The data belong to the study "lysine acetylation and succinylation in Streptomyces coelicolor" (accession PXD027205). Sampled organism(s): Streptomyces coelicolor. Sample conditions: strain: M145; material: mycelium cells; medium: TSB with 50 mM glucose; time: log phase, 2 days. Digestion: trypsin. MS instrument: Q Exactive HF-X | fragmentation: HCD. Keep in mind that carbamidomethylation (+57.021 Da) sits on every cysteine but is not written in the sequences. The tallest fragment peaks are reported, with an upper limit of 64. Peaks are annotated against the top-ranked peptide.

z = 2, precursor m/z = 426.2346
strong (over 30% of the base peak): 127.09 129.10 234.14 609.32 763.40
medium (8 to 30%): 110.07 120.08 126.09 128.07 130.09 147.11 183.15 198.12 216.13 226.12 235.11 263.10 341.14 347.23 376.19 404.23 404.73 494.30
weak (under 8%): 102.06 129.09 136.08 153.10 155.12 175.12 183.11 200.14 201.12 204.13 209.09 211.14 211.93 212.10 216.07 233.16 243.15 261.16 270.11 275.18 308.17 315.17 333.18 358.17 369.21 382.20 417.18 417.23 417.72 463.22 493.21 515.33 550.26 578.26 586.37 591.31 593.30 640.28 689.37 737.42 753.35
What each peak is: imm(F) 120.08; y1-H2O 129.10; y1-NH3 130.09; y1 147.11; int. LS-H2O 183.11; int. LS 201.12; y2-H2O 216.13; b2-NH3 226.12; int. FL-CO 233.16; y2 234.14; int. DF-CO 235.11; b2 243.15; int. FL 261.16; int. DF 263.10; b3-NH3 341.14; y3 347.23; b3 358.17; y6^2 369.21; int. DFL 376.19; precursor-H2O^2 417.23; precursor-NH3^2 417.72; int. DFLS 463.22; y4 494.30; y5-H2O 591.31; y5 609.32; y6 737.42
Interpretation: [+43.0058]-AKDFLSK [70%]; AK[+43.0058]DFLSK [20%]
The site of the modification is ambiguous.
Protein match: ABC-type polar-amino-acid transporter (gluA, O50495); Position in protein: 248-254